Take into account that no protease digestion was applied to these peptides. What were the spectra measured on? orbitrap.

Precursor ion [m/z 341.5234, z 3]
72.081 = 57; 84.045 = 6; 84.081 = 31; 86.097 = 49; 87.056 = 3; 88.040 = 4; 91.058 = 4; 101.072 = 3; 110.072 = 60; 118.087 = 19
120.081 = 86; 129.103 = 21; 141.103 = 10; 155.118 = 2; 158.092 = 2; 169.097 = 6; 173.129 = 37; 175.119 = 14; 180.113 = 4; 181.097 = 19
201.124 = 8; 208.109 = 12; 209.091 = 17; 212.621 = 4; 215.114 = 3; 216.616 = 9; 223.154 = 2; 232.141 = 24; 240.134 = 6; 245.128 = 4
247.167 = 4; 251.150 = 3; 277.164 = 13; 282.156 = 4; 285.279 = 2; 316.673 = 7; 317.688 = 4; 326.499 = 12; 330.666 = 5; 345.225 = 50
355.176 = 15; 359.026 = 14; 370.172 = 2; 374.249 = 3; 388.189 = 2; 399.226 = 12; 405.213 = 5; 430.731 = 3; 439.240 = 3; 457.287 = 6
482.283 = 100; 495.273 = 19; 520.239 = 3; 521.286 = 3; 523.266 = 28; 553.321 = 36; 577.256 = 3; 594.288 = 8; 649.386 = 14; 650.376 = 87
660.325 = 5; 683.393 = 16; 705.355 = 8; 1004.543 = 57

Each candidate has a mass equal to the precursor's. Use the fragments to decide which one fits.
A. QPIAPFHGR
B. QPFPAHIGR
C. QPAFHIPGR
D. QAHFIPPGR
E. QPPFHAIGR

(B)

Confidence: secure, 99%
Peak annotations:
imm. Q-NH3: 84.045
imm. L/I: 86.097
a1: 101.072
imm. H: 110.072
imm. F: 120.081
internal PA-CO: 141.103
y1-NH3: 158.092
internal PA: 169.097
y1: 175.119
b2-H2O: 208.109
b2-NH3: 209.091
y2-NH3: 215.114
internal HI-CO: 223.154
y2: 232.141
internal PF: 245.128
internal HI: 251.150
y5++: 277.164
b6-H2O++: 330.666
y3: 345.225
b3-H2O: 355.176
y7++: 399.226
y8-NH3++: 439.240
y4: 482.283
b5-H2O: 523.266
y5: 553.321
y6: 650.376
b6-H2O: 660.325